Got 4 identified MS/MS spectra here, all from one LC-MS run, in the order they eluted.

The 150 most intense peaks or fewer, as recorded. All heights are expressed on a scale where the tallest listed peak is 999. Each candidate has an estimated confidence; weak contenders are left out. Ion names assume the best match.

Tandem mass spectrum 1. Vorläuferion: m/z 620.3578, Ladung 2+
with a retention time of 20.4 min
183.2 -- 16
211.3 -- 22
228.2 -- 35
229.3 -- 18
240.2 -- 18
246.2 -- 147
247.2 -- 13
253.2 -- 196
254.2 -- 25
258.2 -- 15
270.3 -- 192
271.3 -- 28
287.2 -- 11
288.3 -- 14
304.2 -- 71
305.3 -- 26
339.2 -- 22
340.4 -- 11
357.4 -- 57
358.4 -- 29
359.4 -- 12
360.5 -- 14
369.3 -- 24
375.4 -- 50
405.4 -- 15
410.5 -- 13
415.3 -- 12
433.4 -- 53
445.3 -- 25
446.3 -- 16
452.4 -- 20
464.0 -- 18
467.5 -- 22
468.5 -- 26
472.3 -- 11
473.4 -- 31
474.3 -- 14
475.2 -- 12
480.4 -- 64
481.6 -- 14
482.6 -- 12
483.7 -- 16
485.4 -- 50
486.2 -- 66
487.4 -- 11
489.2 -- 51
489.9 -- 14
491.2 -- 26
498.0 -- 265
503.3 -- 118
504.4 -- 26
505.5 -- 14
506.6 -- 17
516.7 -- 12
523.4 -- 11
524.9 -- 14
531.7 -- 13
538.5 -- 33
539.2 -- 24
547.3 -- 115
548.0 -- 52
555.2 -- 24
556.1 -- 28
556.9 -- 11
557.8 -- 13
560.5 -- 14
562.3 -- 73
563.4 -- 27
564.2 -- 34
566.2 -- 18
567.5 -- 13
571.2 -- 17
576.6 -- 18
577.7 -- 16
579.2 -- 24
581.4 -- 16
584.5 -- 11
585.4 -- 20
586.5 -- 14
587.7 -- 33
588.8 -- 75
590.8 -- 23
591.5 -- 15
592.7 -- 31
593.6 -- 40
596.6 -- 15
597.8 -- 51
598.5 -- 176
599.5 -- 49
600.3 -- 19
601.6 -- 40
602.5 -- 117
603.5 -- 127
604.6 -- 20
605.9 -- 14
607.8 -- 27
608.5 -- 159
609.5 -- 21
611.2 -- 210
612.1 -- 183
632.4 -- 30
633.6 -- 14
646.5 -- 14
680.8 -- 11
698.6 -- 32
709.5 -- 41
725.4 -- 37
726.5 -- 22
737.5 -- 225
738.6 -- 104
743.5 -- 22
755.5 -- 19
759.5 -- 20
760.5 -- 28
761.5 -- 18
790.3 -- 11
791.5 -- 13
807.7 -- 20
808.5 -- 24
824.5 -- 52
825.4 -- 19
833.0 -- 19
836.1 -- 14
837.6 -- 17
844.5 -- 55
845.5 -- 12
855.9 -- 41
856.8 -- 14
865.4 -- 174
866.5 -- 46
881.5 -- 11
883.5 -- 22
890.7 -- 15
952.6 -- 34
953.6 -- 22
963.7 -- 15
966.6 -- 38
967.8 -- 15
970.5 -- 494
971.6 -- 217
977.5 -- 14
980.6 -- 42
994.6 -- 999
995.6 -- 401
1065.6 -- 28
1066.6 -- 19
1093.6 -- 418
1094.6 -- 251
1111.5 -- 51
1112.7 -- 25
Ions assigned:
y2 246.2
y3 375.4
y4 503.3
y5 632.4
y6 760.5
y8 970.5
b2 270.3
b4 480.4
b5 608.5
b6 737.5
b7 865.4
b8 994.6
b8^2+ 498.0
b9 1093.6
b9^2+ 547.3
y2-H2O 228.2
y4-H2O 485.4
y8-H2O 952.6
b2-NH3 253.2
a3 339.2
a4 452.4
parent-H2O^2+ 611.2
y4 isotope 504.4
b5 isotope 609.5
b6 isotope 738.6
b7 isotope 866.5
y8 isotope 971.6
b8 isotope 995.6
b9 isotope 1094.6
Best hit: LRPLQEQEVK - almost certain
Matched intensity: 60%
Bonds covered: 7 of 9
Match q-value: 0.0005

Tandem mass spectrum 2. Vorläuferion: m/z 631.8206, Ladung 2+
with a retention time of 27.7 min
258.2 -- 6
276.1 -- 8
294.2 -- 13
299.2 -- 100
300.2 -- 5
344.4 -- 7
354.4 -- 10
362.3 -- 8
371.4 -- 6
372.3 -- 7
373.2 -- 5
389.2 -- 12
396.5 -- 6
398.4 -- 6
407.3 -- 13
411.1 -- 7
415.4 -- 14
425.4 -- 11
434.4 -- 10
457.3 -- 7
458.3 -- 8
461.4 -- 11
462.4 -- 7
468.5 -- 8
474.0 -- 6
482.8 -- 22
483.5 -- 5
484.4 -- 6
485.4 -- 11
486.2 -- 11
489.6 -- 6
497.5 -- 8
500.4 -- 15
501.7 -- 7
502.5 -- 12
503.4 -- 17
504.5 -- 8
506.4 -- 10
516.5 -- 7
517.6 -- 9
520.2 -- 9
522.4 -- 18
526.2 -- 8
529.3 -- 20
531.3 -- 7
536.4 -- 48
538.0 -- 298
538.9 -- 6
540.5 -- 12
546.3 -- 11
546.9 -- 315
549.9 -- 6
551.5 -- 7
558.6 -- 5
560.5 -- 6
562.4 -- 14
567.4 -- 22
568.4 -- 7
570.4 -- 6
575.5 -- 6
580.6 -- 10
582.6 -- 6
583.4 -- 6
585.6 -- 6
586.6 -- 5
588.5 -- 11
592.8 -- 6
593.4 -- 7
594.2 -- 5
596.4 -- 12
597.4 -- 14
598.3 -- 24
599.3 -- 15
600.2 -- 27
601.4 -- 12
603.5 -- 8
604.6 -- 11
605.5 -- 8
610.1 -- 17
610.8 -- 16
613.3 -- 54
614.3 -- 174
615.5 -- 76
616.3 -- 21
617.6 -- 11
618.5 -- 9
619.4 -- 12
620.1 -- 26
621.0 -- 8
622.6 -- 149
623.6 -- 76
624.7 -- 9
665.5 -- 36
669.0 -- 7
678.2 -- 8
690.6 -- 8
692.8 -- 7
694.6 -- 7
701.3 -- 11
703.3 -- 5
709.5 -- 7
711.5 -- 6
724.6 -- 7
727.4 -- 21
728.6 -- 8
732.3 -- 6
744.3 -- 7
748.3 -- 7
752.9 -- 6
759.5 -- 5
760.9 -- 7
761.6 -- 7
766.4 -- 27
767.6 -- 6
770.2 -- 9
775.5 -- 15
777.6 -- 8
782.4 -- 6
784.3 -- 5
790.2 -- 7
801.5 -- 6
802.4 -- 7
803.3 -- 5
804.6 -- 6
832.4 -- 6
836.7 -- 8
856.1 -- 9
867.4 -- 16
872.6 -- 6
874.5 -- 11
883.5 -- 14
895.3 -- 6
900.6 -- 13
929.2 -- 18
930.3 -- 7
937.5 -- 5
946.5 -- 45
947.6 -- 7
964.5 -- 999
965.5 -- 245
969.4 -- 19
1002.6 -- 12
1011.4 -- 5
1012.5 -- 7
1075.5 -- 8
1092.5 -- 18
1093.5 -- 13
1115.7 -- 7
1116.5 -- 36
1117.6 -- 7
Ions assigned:
y4 536.4
y5 665.5
y6 766.4
y8 964.5
y8^2+ 482.8
y9^2+ 546.9
b3 299.2
b6 598.3
b7 727.4
b10 1116.5
y8-H2O 946.5
y9-H2O^2+ 538.0
parent-H2O^2+ 622.6
y6 isotope 767.6
y8-H2O isotope 947.6
y8 isotope 965.5
b10 isotope 1117.6
Best hit: GIQPTTEEIM[+15.9949]K - almost certain
Matched intensity: 60%
Bonds covered: 6 of 10
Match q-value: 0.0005

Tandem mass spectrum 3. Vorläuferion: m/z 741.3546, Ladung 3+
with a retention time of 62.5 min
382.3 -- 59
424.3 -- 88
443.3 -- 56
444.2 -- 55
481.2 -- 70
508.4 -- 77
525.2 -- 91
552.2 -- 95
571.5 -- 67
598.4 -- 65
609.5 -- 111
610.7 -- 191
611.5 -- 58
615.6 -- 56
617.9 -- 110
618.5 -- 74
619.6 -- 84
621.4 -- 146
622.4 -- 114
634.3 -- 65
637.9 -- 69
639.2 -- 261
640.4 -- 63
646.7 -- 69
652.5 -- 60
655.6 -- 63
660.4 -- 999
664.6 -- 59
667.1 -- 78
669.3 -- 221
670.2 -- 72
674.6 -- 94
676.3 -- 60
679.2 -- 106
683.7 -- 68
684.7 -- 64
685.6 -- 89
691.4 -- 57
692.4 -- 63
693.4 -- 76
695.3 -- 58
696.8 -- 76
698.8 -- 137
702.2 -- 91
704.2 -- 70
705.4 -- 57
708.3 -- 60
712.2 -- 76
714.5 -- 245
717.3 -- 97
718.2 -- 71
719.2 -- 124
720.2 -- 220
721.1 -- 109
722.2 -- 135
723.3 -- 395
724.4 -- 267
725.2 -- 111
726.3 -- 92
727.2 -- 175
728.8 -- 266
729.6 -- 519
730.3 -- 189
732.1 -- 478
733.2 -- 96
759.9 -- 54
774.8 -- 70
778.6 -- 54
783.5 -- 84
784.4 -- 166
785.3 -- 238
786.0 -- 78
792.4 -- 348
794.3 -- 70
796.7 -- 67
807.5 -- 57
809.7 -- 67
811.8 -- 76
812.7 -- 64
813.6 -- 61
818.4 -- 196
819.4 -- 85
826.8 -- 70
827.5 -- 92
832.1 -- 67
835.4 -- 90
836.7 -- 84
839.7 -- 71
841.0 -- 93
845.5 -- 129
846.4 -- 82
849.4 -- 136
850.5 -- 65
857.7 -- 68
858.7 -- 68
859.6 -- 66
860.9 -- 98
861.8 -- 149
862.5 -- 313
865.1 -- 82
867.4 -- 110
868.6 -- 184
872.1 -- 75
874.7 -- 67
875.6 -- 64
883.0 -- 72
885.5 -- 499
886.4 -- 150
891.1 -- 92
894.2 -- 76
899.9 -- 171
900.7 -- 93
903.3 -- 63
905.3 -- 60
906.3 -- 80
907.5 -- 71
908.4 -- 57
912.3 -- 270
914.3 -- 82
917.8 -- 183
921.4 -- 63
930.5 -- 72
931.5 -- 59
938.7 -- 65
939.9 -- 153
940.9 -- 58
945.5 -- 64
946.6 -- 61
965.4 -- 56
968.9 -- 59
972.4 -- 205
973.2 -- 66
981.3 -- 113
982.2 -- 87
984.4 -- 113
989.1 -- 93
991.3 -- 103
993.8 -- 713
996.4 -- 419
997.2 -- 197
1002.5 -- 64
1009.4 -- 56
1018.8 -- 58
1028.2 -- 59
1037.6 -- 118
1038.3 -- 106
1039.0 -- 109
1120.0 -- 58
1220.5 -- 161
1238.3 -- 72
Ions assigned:
y3 424.3
y4 525.2
y5 639.2
y7 885.5
y8 984.4
b3 382.3
b4 481.2
b5 552.2
b9 1009.4
b13^2+ 669.3
b15^2+ 792.4
b16^2+ 849.4
b17^2+ 899.9
y7-H2O 867.4
y16-H2O^2+ 862.5
b13-H2O^2+ 660.4
y5 isotope 640.4
y7 isotope 886.4
Best hit: AM[+15.9949]YVADNLDAGTVFVNTYNK - almost certain
Matched intensity: 21%
Bonds covered: 9 of 19
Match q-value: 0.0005

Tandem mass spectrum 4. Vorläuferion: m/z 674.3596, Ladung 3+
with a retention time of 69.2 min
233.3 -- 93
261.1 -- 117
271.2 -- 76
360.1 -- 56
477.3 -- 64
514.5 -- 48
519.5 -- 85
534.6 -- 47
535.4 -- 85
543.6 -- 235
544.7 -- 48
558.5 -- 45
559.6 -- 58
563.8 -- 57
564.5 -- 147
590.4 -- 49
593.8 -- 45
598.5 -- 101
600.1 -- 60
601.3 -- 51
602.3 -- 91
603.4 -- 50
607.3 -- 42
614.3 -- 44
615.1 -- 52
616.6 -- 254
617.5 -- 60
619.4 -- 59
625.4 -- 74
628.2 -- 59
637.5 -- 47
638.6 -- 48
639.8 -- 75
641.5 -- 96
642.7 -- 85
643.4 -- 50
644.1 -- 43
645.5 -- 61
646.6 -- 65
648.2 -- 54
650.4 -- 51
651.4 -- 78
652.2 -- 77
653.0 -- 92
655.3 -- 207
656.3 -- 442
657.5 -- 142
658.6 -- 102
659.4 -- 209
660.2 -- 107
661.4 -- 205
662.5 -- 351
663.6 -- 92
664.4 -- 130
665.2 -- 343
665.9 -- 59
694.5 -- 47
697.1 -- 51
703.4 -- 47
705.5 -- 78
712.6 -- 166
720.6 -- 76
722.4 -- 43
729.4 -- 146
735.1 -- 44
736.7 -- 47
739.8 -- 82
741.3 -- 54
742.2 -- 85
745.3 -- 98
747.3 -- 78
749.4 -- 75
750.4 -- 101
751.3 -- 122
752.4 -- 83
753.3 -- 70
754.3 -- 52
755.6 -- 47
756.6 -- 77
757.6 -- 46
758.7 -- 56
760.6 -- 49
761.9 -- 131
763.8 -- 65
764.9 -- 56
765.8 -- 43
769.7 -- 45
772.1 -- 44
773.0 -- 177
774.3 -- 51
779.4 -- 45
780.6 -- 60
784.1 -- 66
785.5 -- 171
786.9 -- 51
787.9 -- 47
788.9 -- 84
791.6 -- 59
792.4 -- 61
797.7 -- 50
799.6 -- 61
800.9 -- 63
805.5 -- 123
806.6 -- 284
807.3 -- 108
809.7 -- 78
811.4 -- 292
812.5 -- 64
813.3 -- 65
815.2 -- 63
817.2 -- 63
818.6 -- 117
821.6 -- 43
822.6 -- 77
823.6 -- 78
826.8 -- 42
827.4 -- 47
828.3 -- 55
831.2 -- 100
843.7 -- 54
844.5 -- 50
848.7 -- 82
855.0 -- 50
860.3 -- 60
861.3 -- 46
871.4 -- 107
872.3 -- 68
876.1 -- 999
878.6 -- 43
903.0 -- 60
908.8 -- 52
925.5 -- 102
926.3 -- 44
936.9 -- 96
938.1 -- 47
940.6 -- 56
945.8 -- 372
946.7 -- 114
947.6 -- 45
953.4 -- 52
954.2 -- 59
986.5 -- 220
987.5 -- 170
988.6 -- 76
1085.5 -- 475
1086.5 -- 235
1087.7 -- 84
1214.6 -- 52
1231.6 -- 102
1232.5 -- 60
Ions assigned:
y5 564.5
y12^2+ 656.3
y13^2+ 712.6
y14^2+ 761.9
y15^2+ 818.6
y16^2+ 876.1
y17^2+ 925.5
b3 271.2
b10 940.6
b12 1231.6
b12^2+ 616.6
b14^2+ 729.4
b15^2+ 773.0
y6-H2O 659.4
y11^2+ or b6 598.5
y6-H2O isotope 660.2
b12 isotope 1232.5
Best hit: NGVDLVIDGGKYIISENSK - almost certain
Matched intensity: 23%
Bonds covered: 10 of 18
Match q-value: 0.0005

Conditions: The sample was prepared from Magallana gigas. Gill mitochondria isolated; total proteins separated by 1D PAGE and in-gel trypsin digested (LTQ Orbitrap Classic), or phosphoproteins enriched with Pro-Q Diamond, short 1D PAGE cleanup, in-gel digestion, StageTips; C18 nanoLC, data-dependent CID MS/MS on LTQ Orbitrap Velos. Sample details: material: gill mitochondria. The enzyme used for digestion was trypsin. Dissociation method: CID. Fragments were measured at unit resolution, so match them within 0.5 m/z.